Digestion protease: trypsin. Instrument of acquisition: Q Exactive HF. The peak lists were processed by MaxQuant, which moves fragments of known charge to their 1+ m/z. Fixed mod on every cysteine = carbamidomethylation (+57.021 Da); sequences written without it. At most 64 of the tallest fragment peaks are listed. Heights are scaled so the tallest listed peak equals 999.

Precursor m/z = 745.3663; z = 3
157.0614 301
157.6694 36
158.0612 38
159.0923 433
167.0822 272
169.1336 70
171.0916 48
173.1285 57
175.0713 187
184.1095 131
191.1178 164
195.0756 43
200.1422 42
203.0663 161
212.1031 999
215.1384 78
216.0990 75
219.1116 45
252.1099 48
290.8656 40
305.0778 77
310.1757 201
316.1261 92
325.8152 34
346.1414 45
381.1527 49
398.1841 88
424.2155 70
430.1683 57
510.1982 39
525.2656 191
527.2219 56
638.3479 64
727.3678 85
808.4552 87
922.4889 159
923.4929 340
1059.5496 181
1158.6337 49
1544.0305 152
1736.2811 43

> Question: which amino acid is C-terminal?
K, lysine.

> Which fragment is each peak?
immonium W = 159.09 | a2 = 175.07 | b2 = 203.07 | y2 = 310.18 | int PNW = 398.18 | y3 = 424.22 | int NWE = 430.17 | y4 = 525.27 | int PNWE = 527.22 | y5 = 638.35 | y7 = 808.46 | y8 = 922.49 | y9 = 1059.55 | y10 = 1158.63

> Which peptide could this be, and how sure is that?
* SDPNWEFSIVHNGIITNYK [confident]